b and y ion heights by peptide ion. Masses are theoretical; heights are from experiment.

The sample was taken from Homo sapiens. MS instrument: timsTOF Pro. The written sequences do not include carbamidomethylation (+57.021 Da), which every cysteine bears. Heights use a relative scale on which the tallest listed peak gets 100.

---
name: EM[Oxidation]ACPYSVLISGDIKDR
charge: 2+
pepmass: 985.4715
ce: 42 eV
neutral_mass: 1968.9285
moz: [277.085,508.153,531.325,1067.454,1202.674,1462.790]
relInt: [36,38,17,46,100,51]
annotation: ["b2","b4","y4","b9","y11","y13"]

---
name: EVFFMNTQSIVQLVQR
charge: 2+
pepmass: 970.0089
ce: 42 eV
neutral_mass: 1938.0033
moz: [229.118,303.178,376.187,402.246,515.330,523.255,643.389,654.296,742.457,855.541,869.386,942.573,1070.632,1171.679,1285.722,1296.629,1416.763,1563.831]
relInt: [75,20,70,45,55,100,34,56,52,27,43,31,9,46,9,39,24,35]
annotation: ["b2","y2","b3","y3","y4","b4","y5","b5","y6","y7","b7","y8","y9","y10","y11","b11","y12","y13"]

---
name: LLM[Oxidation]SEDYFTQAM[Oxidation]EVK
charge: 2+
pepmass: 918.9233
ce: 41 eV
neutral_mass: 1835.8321
moz: [227.175,246.181,374.211,375.224,461.243,522.259,590.285,593.296,705.312,721.355,822.403,868.376,969.471,1015.444,1132.534,1247.561,1376.604,1463.636,1610.671]
relInt: [39,65,100,46,38,63,26,57,85,37,15,46,32,46,32,34,34,71,27]
annotation: ["b2","y2","b3","y3","b4","y4","b5","y5","b6","y6","y7","b7","y8","b8","y9","y10","y11","y12","y13"]